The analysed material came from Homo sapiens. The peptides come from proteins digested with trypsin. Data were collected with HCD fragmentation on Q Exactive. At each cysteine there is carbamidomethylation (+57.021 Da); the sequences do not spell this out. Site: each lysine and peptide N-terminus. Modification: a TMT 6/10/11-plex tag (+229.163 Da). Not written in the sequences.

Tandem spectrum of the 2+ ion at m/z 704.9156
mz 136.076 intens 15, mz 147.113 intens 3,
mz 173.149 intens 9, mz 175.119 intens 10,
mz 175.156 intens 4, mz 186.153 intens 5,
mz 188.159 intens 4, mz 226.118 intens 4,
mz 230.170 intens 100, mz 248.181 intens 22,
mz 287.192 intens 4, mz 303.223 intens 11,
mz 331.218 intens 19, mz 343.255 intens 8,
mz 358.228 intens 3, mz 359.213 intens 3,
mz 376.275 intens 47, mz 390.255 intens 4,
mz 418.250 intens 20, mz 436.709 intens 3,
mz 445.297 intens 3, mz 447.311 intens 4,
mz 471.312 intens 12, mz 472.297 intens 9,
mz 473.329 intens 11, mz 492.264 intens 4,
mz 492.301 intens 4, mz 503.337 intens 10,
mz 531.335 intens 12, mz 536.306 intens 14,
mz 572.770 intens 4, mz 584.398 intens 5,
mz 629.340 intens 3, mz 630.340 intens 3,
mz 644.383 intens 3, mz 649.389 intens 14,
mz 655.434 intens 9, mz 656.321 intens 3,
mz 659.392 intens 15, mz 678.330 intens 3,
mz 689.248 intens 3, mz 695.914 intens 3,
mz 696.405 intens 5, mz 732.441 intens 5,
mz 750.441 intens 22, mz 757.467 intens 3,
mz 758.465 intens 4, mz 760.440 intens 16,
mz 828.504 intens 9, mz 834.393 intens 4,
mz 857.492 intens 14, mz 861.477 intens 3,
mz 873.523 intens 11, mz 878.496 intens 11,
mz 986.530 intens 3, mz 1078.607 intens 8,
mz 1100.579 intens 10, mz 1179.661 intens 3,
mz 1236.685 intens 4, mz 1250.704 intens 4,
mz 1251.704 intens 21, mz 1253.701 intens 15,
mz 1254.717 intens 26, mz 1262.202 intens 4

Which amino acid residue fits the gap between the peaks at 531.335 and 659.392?
For a gap of 128.057, the match is glutamine (Q), with residue mass 128.059.

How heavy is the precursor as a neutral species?
1407.817 Da, which is the difference m/z − 1.00728 multiplied by 2.

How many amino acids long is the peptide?
8 residues.

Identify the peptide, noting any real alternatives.
TSIQTLCK
ID confidence: confident, 99%
Other possibilities: none

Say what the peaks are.
* 230.17 = cleaved tag
* 303.22 = a1
* 331.22 = b1
* 376.28 = y1
* 390.26 = a2
* 418.25 = b2
* 503.34 = a3
* 531.34 = b3
* 536.31 = y2
* 649.39 = y3
* 659.39 = b4
* 695.91 = parent-H2O²⁺
* 696.41 = parent-NH3²⁺
* 732.44 = a5
* 750.44 = y4
* 760.44 = b5
* 861.48 = y5-NH3
* 873.52 = b6
* 878.50 = y5
* 1078.61 = y7